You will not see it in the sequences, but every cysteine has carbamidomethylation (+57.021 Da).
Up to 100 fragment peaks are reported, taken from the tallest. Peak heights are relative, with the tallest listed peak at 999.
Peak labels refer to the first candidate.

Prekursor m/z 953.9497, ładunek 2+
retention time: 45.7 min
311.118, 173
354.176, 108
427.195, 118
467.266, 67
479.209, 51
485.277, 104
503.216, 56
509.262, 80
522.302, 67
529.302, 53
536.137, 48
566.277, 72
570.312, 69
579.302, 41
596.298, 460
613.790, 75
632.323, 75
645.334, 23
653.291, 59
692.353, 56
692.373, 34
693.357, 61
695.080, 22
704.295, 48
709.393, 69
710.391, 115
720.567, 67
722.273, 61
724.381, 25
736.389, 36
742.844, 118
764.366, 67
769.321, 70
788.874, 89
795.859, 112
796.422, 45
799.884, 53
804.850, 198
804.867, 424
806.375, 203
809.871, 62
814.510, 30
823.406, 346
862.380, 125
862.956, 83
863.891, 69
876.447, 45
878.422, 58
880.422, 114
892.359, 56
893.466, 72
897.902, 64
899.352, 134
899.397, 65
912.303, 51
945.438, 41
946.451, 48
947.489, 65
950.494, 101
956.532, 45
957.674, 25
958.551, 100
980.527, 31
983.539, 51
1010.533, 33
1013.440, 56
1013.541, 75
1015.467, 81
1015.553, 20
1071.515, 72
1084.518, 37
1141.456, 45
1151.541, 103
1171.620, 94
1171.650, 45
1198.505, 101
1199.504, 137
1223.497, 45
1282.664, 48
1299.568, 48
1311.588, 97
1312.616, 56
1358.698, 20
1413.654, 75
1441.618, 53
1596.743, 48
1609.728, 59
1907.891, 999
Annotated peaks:
311.118: y(2)
653.291: y(5)
899.352: y(7)
1198.505: y(10)
1311.588: y(11)
804.867: y(14)^2
467.266: b(5)
596.298: b(6)
709.393: b(7)
1596.743: b(15)
880.422: b(16)^2
795.859: y(14)-H2O^2
692.353: b(7)-NH3
878.422: b(9)-NH3
945.438: prec-NH3^2
354.176: int. ANPA
1199.504: y(10) 13C
Peptide call: LANPAELDALMDRDAYE
P(correct): 99%
Modifications: none | Chemical formula: C81H127N21O30S | Calculated monoisotopic mass: 1905.8778 Da | Precursor error: +3.7 ppm | Backbone bonds with an ion: 8 of 16 | Measured neutral mass: 1905.885 Da | Termini: one end was not made by the enzyme

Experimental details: This sample is of Caulobacter vibrioides NA1000 origin. Conditions of this sample: strain: NA1000; medium: PYE. The proteins underwent trypsin digestion. Instrument = timsTOF Pro.